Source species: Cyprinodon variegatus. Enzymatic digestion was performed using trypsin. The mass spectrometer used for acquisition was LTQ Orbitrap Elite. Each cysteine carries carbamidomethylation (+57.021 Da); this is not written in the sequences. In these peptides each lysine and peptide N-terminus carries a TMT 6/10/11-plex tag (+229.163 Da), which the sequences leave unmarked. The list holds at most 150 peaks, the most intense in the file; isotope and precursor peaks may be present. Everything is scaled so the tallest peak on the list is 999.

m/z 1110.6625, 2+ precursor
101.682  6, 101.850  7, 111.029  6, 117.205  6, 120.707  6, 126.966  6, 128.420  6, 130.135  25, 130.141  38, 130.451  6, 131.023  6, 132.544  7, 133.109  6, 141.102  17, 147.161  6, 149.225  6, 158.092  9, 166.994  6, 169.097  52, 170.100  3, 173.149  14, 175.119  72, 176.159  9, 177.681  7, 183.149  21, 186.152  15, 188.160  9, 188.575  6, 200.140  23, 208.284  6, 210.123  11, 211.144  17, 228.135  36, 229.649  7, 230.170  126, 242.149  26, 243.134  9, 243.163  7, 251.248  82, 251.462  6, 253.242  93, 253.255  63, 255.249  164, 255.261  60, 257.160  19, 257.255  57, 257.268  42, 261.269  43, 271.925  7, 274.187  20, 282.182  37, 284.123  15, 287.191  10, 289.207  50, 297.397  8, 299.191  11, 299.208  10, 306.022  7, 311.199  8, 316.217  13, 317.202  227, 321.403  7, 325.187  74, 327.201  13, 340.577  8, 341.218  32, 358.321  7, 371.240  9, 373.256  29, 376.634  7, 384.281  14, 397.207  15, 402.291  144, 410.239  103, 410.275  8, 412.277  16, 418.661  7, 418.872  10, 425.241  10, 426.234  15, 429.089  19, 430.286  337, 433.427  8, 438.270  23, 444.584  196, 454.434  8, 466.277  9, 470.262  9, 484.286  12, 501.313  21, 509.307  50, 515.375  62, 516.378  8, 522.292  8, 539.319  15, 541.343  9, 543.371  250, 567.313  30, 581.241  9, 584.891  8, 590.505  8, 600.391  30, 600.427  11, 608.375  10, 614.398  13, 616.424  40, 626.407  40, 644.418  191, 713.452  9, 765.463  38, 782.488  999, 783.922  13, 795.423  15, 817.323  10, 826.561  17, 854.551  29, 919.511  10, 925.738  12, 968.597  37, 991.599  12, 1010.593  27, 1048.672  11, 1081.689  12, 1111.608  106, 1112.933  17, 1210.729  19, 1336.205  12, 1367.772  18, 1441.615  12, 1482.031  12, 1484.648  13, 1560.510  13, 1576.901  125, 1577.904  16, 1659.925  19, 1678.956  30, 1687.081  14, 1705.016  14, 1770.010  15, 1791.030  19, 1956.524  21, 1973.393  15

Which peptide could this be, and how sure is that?
#1 SLLTPLNLEIDPAIQVVR [high, 99%]

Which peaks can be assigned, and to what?
- 130.135: tag reporter
- 130.141: tag reporter
- 141.102: internal PA-CO
- 158.092: y1-NH3
- 169.097: internal PA
- 170.100: internal PA isotope
- 175.119: y1
- 183.149: internal PL-CO
- 200.140: internal LN-CO
- 211.144: internal PL
- 228.135: internal LN
- 230.170: tag ion
- 242.149: internal IQ
- 243.134: internal LE
- 257.160: y2-NH3
- 274.187: y2
- 282.182: internal PAI
- 284.123: internal DPA
- 289.207: a1
- 317.202: b1
- 325.187: internal PLN
- 327.201: internal QVV
- 341.218: internal LNL
- 373.256: y3
- 397.207: internal IDPA
- 402.291: a2
- 410.239: internal PAIQ
- 412.277: b2-H2O
- 426.234: internal TPLN
- 430.286: b2
- 438.270: internal PLNL
- 470.262: internal LNLE
- 484.286: y4-NH3
- 501.313: y4
- 509.307: internal PAIQV
- 515.375: a3
- 516.378: a3 isotope
- 543.371: b3
- 567.313: internal PLNLE
- 608.375: internal PAIQVV
- 614.398: y5
- 616.424: a4
- 626.407: b4-H2O
- 644.418: b4
- 765.463: y7-NH3
- 782.488: y7
- 826.561: a6
- 854.551: b6
- 968.597: b7
- 1010.593: y9
- 1081.689: b8
- 1210.729: b9
- 1576.901: y14
- 1577.904: y14 isotope
- 1791.030: y16

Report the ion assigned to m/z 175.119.
The peak at m/z 175.119 is the ion y1, which here means the last residue (R), charge 1+.

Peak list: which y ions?
y1, y2, y3, y4, y5, y7, y9, y14 and y16.